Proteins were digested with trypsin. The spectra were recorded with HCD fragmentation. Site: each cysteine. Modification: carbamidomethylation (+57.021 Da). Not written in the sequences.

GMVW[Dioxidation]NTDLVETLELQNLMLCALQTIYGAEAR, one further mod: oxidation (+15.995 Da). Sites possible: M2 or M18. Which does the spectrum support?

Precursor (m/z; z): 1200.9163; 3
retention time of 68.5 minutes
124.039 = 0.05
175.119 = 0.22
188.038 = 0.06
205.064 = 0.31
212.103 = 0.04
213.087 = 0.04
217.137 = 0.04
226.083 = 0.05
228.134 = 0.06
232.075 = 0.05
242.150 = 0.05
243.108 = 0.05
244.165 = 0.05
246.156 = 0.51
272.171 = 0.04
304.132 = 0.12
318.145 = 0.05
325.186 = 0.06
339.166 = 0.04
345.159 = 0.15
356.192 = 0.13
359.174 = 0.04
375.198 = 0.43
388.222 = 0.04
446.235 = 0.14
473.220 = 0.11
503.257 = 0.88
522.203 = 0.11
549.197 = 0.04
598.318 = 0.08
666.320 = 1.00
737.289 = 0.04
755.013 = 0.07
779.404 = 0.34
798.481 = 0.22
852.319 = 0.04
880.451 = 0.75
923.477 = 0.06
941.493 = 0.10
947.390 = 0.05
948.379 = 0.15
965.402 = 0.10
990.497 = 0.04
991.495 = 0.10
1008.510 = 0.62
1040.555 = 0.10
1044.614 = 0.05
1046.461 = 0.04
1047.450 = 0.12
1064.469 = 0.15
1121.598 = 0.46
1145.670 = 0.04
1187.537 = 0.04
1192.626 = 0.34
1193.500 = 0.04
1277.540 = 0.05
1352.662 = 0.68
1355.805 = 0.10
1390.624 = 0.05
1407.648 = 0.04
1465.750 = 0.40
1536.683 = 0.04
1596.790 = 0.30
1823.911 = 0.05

The modified residue is M2: GM[Oxidation]VW[Dioxidation]NTDLVETLELQNLMLCALQTIYGAEAR. The fragment evidence, b2 at 205.064, b9 at 1064.469 and y14 at 1596.790, agrees with M2 but not with M18.

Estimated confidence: 90%
Peak identities:
175.119,y1
205.064,b2
228.134,internal NL
232.075,internal CA
242.150,internal LQ
243.108,internal QN
246.156,y2
304.132,b3
318.145,internal VW[Dioxidation]
345.159,internal LCA
356.192,internal LQN
359.174,internal NLM
375.198,y3
446.235,y4
473.220,internal ETLE
503.257,y5
522.203,b4
549.197,internal W[Dioxidation]NTD
666.320,y6
737.289,b6
779.404,y7
852.319,b7
880.451,y8
947.390,b8-H2O
948.379,b8-NH3
965.402,b8
990.497,y9-H2O
1008.510,y9
1046.461,b9-H2O
1047.450,b9-NH3
1064.469,b9
1121.598,y10
1192.626,y11
1277.540,b11-NH3
1352.662,y12
1390.624,b12-NH3
1407.648,b12
1465.750,y13
1536.683,b13
1596.790,y14
1823.911,y16